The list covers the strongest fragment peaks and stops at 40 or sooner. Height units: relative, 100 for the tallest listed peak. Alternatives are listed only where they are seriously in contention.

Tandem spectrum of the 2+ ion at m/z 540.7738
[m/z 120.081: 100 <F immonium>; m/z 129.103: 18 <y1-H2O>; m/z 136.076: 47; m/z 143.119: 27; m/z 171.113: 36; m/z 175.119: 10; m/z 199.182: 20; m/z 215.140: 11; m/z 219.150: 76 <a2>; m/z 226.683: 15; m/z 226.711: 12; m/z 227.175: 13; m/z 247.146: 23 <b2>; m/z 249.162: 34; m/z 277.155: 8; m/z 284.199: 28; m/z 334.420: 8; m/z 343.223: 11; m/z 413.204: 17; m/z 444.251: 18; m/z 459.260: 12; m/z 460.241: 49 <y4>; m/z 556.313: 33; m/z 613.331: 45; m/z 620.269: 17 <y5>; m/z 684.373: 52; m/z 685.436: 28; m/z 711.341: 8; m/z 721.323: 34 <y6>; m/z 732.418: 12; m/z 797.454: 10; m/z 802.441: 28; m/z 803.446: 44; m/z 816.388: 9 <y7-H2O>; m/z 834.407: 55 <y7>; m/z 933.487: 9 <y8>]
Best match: FVLTC(+57.02)PSEK - 0.99
Calculated monoisotopic mass: 1079.5321 Da | Mass error: +0.8 ppm | Bonds covered: 5 of 8 | From protein: Arf-GAP with dual PH domain-containing protein 2 (ADAP2, Q9NPF8) | Species: Homo sapiens | Residues the ladder does not order: P6-K9

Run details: Species sampled: Homo sapiens. Protease: trypsin. These are HCD spectra acquired on Orbitrap Exploris 480.